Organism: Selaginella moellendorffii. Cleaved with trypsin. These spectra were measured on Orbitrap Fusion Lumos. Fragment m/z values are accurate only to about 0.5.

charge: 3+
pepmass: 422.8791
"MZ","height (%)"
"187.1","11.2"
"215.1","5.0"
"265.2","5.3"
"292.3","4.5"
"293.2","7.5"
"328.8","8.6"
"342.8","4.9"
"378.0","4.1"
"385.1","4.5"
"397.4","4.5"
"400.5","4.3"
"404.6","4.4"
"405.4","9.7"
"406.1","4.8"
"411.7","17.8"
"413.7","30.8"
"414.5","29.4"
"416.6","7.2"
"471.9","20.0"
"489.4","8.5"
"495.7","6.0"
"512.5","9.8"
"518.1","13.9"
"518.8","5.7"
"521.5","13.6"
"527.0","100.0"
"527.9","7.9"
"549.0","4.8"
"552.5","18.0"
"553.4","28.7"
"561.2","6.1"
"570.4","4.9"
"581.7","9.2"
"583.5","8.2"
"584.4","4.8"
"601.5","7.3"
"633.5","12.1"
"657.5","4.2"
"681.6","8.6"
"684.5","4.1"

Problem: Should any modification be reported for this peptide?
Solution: The answer is no.

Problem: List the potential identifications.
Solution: DVNHFAADIHK [confident, 98%]

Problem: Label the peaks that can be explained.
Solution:
  527.0 y9²⁺
  187.1 a2
  512.5 y4
  583.5 y5
  561.2 b10²⁺
  215.1 b2
  342.8 b6²⁺
  397.4 y3
  292.3 y5²⁺
  684.5 b6

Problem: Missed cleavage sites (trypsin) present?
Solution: None present.